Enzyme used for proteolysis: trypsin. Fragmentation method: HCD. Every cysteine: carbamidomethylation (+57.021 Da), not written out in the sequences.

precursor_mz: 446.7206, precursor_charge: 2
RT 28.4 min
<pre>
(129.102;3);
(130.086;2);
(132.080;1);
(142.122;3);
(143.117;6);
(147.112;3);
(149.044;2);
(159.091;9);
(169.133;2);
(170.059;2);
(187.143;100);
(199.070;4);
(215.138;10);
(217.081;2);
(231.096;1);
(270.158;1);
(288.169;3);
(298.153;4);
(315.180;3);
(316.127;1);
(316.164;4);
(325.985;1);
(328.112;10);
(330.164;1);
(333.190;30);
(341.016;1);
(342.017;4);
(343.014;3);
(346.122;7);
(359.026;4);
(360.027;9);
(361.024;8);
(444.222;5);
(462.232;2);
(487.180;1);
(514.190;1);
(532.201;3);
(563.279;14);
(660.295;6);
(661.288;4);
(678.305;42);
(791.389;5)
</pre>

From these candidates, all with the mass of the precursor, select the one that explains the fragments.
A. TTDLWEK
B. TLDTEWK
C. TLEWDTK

Candidate B, TLDTEWK. Matched ions (b and y): 3 for A, 8 for B and 4 for C.

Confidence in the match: high
Annotation: 147.112: y(1)+ | 333.190: y(2)+ | 462.232: y(3)+ | 563.279: y(4)+ | 678.305: y(5)+ | 791.389: y(6)+ | 215.138: b(2)+ | 330.164: b(3)+ | 129.102: y(1)-H2O+ | 130.086: y(1)-NH3+ | 315.180: y(2)-H2O+ | 316.164: y(2)-NH3+ | 444.222: y(3)-H2O+ | 660.295: y(5)-H2O+ | 187.143: a(2)+ | 199.070: DT-H2O internal | 217.081: DT internal | 231.096: TE internal | 316.127: EW internal | 328.112: DTE-H2O internal | 346.122: DTE internal | 532.201: DTEW internal | 159.091: imm W